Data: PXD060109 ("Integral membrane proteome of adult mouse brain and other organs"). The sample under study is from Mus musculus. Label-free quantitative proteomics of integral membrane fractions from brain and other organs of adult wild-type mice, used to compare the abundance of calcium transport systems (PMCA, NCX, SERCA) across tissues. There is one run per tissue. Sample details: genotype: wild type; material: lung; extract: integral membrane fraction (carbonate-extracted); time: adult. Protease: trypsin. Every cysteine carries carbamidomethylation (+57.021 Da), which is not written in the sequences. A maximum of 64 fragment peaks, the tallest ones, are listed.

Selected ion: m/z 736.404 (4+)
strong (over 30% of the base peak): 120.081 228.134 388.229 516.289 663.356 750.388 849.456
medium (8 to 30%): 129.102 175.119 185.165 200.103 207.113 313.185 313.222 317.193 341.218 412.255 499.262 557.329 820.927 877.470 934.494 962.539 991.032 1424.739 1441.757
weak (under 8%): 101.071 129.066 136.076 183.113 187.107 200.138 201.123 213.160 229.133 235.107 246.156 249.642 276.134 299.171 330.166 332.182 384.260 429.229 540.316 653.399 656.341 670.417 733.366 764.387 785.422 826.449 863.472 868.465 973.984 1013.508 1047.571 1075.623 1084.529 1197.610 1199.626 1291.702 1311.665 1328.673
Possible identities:
1. AGVLAQLEEERDLKVTDIIVSFQAAAR (confident, 99%)
PTMs: none | Molecular formula: C129H216N36O42 | Theoretical neutral mass: 2941.5873 Da | Bonds covered: 18 of 26 | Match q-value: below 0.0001 | Protein: Myosin-14 (Myh14, Q6URW6) | Position in protein: 793-819 | Neutral mass: 2941.587 Da | Order not fixed by the main ion series: A1-G2, E8-L13, K14-V15, T16-D17
Peak annotations: 750.388 is y7, 849.456 is y8, 516.289 is y5, 228.134 is b3, 388.229 is y4, 663.356 is y6, 120.081 is immonium F, 962.539 is y9, 934.494 is b17++, 317.193 is y3, 991.032 is b18++, 207.113 is int SF-CO, 1424.739 is b13, 175.119 is y1, 341.218 is b4, 412.255 is b5, 185.165 is int VL-CO, 313.185 is int LAQ, 313.222 is a4, 200.103 is int AQ, 499.262 is y5-NH3, 101.071 is a2, 384.260 is a5, 183.113 is int VT-H2O, 1047.571 is b19++, 868.465 is b16-NH3++, 246.156 is y2, 540.316 is b6, 213.160 is int VL, 276.134 is int FQ, 332.182 is y6++, 330.166 is int TDI, 1075.623 is y10, 826.449 is b15++, 1291.702 is y12, 653.399 is b7, 235.107 is int SF, 733.366 is y7-NH3, 129.066 is b2, 200.138 is a3, 201.123 is int VT, 187.107 is int VS